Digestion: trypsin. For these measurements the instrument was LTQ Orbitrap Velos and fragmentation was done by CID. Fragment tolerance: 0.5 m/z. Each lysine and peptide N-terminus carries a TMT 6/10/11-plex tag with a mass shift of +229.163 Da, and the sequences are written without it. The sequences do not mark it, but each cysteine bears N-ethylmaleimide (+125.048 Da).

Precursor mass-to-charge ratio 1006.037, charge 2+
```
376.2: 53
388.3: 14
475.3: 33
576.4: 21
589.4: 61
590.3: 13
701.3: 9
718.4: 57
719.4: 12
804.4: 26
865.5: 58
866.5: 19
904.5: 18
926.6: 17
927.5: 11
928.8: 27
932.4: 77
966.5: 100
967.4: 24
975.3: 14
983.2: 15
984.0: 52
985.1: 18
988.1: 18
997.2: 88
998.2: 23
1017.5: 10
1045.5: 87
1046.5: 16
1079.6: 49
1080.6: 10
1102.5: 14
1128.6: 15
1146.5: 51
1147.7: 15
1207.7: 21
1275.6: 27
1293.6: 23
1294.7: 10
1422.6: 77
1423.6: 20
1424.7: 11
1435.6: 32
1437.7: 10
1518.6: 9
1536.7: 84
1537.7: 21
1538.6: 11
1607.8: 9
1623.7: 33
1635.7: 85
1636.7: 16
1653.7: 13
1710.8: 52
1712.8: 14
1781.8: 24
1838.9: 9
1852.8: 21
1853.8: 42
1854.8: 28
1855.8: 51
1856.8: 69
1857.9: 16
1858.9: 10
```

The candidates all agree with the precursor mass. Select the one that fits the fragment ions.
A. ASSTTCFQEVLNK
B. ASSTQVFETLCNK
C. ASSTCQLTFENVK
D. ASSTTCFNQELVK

Which one? C, ASSTCQLTFENVK.

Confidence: 0.99
Fragment matches: 966.5: y6, 997.2: precursor-18^2, 1045.5: b7, 1635.7: b12, 1536.7: y10, 932.4: b6, 1422.6: b10, 589.4: y3, 865.5: y5, 718.4: y4, 376.2: y1, 1710.8: y12, 1146.5: b8, 1079.6: y7, 1623.7: y11, 475.3: y2, 1435.6: y9, 1275.6: b9-18, 804.4: b5, 967.4: y6 isotope, 1293.6: b9, 576.4: b4, 1207.7: y8, 1537.7: y10 isotope, 1423.6: b10 isotope, 866.5: y5 isotope, 1636.7: b12 isotope, 1046.5: b7 isotope, 1147.7: b8 isotope, 1128.6: b8-18, 388.3: b2, 590.3: y3 isotope, 719.4: y4 isotope, 1017.5: a7, 1080.6: y7 isotope, 1294.7: b9 isotope, 701.3: y4-17, 1518.6: b11-18